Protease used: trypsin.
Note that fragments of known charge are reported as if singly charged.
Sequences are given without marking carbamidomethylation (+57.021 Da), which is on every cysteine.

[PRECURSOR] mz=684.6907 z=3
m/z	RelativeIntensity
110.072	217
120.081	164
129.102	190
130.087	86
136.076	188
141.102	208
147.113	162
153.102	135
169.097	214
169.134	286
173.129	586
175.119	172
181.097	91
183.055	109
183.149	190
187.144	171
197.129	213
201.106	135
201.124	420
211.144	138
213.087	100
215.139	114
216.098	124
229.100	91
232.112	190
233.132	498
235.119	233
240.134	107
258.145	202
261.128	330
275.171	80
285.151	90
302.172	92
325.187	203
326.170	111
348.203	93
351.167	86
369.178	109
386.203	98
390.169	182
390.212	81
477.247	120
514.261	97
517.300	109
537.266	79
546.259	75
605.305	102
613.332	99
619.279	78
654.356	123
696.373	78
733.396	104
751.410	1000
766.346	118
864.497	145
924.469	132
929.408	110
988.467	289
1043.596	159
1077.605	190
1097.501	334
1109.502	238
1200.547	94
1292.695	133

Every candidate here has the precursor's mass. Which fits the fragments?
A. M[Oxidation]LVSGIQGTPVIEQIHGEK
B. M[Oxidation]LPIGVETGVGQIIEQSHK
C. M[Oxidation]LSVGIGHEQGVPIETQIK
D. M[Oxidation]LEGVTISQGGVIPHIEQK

D, i.e. M[Oxidation]LEGVTISQGGVIPHIEQK.

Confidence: 0.90
Peak identities: 110.072 (imm. H), 129.102 (y1-H2O), 130.087 (y1-NH3), 147.113 (y1), 197.129 (b2-CH4SO), 233.132 (a2), 258.145 (y2-NH3), 261.128 (b2), 275.171 (y2), 302.172 (internal TIS), 326.170 (b3-CH4SO), 348.203 (internal IPH), 386.203 (y3-H2O), 390.169 (b3), 477.247 (internal PHIE), 517.300 (y4), 546.259 (b5), 605.305 (internal PHIEQ), 654.356 (y5), 733.396 (y6-H2O), 751.410 (y6), 864.497 (y7), 1077.605 (y10), 1292.695 (y12)